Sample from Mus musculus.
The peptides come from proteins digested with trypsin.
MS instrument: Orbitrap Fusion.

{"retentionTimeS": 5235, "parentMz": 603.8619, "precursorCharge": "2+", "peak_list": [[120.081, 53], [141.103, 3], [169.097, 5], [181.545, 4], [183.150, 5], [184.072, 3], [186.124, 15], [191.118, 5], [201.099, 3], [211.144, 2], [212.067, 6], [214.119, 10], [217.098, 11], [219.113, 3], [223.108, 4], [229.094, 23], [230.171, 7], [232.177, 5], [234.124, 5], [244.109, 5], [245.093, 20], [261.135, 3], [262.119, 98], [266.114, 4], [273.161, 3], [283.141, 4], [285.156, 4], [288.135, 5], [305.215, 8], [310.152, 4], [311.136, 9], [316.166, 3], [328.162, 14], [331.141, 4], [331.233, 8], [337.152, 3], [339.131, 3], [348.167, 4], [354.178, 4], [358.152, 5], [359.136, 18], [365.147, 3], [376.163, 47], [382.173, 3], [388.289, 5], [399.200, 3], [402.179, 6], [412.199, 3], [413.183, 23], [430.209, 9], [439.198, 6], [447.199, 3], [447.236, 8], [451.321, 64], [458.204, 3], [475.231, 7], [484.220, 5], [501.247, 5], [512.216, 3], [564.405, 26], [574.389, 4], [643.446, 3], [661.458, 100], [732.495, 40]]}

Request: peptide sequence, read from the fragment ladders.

Neutral precursor mass: 1205.709 Da, from m/z 603.8619 at charge 2+.

y series | from C-terminus | start H2O + H+ (19.018):
y1 451.321: +432.303 = K(+304.21)
y2 564.405: +113.084 = L/I
y3 661.458: +97.053 = P
y4 732.495: +71.037 = A
Difference between MH+ and the last y ion: 474.22 = an open gap

b series (read from the N-terminus; start 1.007, a proton):
b2 262.119: +261.112 = maybe F + N; order not shown
b3 376.163: +114.044 = N
b4 475.231: +99.068 = V

Combined: <261.112>NVAPLK[TMTpro]. These steps give only the mass of each gap. L = Leu or Ile.

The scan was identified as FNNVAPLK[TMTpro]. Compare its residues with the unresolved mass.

FN weighs 261.111, for the gap of 261.112.
Whole peptide: calculated 1205.709 Da, measured 1205.709.

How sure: almost certain, 99%
Fragment annotation: y3 = 661.458; b2 = 262.119; y1 = 451.321; imm. F = 120.081; b3 = 376.163; y4 = 732.495; y2 = 564.405; NN internal = 229.094; b2-NH3 = 245.093; b3-NH3 = 359.136; NV-CO internal = 186.124; NNV internal = 328.162; NV internal = 214.119; a4 = 447.236; tag ion = 305.215; b4 = 475.231; a2 = 234.124; AP internal = 169.097; b2-H2O = 244.109; b3-H2O = 358.152; PL-CO internal = 183.150; a3 = 348.167; NVA internal = 285.156; b4-NH3 = 458.204; NN-CO internal = 201.099; NNVA internal = 399.200; AP-CO internal = 141.103; y3-H2O = 643.446; PL internal = 211.144